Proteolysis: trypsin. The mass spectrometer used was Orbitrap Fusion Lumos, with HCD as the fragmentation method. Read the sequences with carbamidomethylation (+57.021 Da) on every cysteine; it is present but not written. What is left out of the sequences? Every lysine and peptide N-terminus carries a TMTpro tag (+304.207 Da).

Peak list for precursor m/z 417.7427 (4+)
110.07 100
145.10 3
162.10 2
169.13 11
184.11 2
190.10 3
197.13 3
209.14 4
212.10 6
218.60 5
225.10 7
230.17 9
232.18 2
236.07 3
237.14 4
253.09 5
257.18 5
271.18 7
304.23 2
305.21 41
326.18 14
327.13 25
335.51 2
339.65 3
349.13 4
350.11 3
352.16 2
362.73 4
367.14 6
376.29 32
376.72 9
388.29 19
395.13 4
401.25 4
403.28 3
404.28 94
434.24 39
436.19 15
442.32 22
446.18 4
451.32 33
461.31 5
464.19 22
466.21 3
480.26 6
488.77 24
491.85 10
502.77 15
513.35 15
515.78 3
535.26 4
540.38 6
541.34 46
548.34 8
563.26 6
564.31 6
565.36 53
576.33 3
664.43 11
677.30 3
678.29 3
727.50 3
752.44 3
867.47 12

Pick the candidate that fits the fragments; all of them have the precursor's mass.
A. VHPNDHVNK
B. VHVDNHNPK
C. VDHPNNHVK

Result: A, VHPNDHVNK.

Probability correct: 99%
Peaks accounted for:
- 451.32: y1
- 565.36: y2
- 664.43: y3
- 401.25: y4^2
- 515.78: y6^2
- 564.31: y7^2
- 404.28: b1
- 541.34: b2
- 271.18: b2^2
- 752.44: b4
- 376.72: b4^2
- 867.47: b5
- 434.24: b5^2
- 502.77: b6^2
- 335.51: b6^3
- 548.34: y2-NH3
- 376.29: a1
- 513.35: a2
- 184.11: int(PN-CO)
- 209.14: int(HV-CO)
- 212.10: int(PN)
- 225.10: int(DH-CO)
- 237.14: int(HV)
- 253.09: int(DH)
- 327.13: int(PND)
- 352.16: int(DHV)
- 367.14: int(NDH)
- 464.19: int(HPND)
- 466.21: int(NDHV)
- 563.26: int(PNDHV)
- 677.30: int(PNDHVN)
- 110.07: immonium H
- 305.21: cleaved tag